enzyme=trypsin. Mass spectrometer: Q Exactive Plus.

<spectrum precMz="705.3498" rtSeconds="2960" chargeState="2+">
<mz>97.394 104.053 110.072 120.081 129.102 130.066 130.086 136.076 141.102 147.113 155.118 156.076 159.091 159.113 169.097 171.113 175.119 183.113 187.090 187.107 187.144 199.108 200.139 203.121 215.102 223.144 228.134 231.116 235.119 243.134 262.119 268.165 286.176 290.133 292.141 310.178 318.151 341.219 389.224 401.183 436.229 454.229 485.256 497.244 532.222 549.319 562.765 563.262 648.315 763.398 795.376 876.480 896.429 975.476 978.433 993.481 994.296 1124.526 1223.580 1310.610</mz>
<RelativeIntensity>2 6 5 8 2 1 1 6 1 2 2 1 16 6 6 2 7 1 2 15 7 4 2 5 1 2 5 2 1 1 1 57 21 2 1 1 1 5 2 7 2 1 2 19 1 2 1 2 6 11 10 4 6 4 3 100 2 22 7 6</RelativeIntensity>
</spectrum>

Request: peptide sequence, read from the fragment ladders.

The neutral mass calculated from the precursor m/z 705.3498 and charge 2+ is 1408.685 Da.

Start at 19.018 (water plus a proton) and follow the y series from the C-terminus:
y1 175.119: +156.101 = R
y3 485.256: +310.137 = a gap that may be F + Y (this step gives no order)
y4 648.315: +163.059 = Y
y5 795.376: +147.061 = F
y6 896.429: +101.053 = T
y7 993.481: +97.052 = P
y8 1124.526: +131.045 = M
y9 1223.580: +99.054 = V
y10 1310.610: +87.030 = S
MH+ minus the last y ion: 99.08 = V

Stepping through the b ions from the N-terminus, beginning from a proton (1.007):
b2 187.107: +186.100 = a gap that may be S + V (this step gives no order)
b3 286.176: +99.069 = V

From these steps alone: VSVMPTFY<310.137>R.

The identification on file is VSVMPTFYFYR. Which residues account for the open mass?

310.137 = FY (calculated 310.132)
The whole peptide comes to 1408.685 Da, against 1408.685 measured.

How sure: 99%
Assigned peaks:
993.481: y7+
268.165: b3-H2O+
1124.526: y8+
286.176: b3+
497.244: y7++
187.107: b2+
795.376: y5+
120.081: immonium F
1223.580: y9+
175.119: y1+
104.053: immonium M
896.429: y6+
648.315: y4+
159.113: a2+
169.097: b2-H2O+
1310.610: y10+
136.076: immonium Y
203.121: int(VM-CO)
199.108: int(PT)
975.476: y7-H2O+
485.256: y3+
171.113: int(PT-CO)
563.262: y8++ M+1
231.116: int(VM)
562.765: y8++